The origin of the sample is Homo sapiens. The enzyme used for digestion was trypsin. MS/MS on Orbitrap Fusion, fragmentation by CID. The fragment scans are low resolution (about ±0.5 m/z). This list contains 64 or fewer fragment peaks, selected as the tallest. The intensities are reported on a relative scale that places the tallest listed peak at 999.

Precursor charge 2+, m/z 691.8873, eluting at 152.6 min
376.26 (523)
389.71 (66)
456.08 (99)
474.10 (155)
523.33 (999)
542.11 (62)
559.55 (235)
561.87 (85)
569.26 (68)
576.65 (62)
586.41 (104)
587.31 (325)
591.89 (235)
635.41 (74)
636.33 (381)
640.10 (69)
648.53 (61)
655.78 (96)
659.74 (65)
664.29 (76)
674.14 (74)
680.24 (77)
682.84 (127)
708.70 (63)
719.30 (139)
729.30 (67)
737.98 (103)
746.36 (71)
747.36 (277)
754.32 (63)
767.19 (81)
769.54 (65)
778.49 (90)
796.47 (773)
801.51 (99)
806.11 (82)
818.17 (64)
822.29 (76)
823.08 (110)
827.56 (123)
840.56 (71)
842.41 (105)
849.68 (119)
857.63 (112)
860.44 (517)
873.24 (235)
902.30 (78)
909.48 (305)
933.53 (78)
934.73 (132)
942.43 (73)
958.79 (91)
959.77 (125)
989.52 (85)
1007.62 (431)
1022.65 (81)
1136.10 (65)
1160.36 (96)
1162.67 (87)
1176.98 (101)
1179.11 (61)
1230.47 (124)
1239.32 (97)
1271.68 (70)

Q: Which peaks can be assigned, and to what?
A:
- 376.26: y1
- 523.33: y2
- 636.33: y3
- 796.47: y4
- 909.48: y5
- 1022.65: y6
- 591.89: y7++
- 635.41: y8++
- 474.10: b4
- 587.31: b5
- 747.36: b6
- 860.44: b7
- 1007.62: b8
- 569.26: b5-H2O
- 729.30: b6-H2O
- 842.41: b7-H2O
- 989.52: b8-H2O
- 719.30: a6
- 682.84: precursor-H2O++

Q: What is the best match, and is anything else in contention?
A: ISC[Carbamidomethyl]LLC[Carbamidomethyl]IFK[TMT6plex]
Probability: 0.99
Competing matches: none

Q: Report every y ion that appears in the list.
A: y1, y2, y3, y4, y5, y6, y7 and y8.

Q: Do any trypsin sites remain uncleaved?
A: Missed cleavages: none.

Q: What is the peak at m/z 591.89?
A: The m/z 591.89 peak is y7++, meaning the last 7 residues (CLLCIFK), charge 2+.